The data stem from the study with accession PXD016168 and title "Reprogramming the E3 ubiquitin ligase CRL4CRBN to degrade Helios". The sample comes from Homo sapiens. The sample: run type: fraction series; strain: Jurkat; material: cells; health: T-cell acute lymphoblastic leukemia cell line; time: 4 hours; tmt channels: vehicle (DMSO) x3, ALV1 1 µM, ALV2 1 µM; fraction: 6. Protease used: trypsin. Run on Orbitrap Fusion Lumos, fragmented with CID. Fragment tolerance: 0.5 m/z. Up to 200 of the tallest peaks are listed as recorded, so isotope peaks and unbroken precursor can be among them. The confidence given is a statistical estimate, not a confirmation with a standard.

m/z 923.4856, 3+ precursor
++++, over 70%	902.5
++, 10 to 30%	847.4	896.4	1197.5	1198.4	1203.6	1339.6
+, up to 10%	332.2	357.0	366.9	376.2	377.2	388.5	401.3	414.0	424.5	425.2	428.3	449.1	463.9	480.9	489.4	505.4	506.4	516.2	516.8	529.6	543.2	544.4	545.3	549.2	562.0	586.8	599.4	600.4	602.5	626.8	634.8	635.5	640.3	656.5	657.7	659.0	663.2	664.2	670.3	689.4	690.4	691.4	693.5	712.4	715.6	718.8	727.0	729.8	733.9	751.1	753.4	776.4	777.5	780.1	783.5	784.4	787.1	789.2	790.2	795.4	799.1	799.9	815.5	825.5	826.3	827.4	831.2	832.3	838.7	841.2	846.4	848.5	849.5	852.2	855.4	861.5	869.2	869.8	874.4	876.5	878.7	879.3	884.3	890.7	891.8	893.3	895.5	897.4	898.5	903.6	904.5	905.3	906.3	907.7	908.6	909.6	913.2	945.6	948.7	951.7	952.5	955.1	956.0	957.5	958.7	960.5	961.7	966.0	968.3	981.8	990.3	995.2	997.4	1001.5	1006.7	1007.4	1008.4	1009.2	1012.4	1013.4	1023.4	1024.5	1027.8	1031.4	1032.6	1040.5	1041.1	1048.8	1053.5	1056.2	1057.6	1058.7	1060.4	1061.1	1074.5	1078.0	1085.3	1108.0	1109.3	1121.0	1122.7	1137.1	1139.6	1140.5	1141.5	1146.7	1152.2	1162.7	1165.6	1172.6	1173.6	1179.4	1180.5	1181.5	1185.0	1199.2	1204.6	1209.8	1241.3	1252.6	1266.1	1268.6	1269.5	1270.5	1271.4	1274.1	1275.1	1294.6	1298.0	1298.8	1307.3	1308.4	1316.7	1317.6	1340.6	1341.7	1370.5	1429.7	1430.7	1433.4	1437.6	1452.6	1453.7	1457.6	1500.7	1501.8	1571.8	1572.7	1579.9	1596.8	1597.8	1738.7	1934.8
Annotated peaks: 689.4 = y5, 826.3 = y6, 1012.4 = y8, 1140.5 = y9, 1197.5 = y10, 1268.6 = y11, 1339.6 = y12, 670.3 = y12^2+, 1452.6 = y13, 783.5 = y14^2+, 663.2 = b4, 776.4 = b5, 847.4 = b6, 960.5 = b7, 480.9 = b7^2+, 1203.6 = b10, 1571.8 = b14, 1040.5 = b19^2+, 896.4 = y17-NH3^2+ or y17-H2O^2+, 664.2 = b4 isotope, 848.5 = b6 isotope, 961.7 = b7 isotope, 1141.5 = y9 isotope, 1198.4 = y10 isotope, 1204.6 = b10 isotope, 1340.6 = y12 isotope, 1453.7 = y13 isotope, 1572.7 = b14 isotope
Sequence: (tmt)-ATM(ox)NLALAGDILAAGQDAHC(cam)QLLR [firm, 99%]
Mass error: +1.4 ppm
Bonds covered: 13 of 23
Taxon: Homo sapiens
Observed mass: 2767.435 Da
Order taken from the database: A1-N4, A8-D10, D17-A18, C20-R24